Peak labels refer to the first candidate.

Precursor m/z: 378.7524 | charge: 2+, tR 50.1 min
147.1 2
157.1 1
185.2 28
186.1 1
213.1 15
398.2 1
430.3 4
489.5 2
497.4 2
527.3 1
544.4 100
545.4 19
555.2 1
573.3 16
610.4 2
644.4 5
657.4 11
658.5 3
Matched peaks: y4 (430.3); y5 (544.4); y6 (657.4); b2 (213.1); b4 (398.2); b5 (497.4); b6 (610.4); a2 (185.2); y5 13C (545.4); y6 13C (658.5)
Best candidate: VINAVIK
Chance of being right: 0.99
Other candidates: n/a
Molecular formula: C35H65N9O9; Explained intensity: 86%; Order taken from the database: none

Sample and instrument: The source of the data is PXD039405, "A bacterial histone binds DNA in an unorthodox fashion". Conditions of this sample: organism: Bdellovibrio bacteriovorus; material: cells; extract: sucrose gradient top fraction (soluble cytosolic proteins); method: LTQ Orbitrap Velos, CID, 120 min stepped gradient. Proteins were digested with trypsin. Fragmentation was carried out by CID. Expect fragment mass errors of up to 0.5 m/z.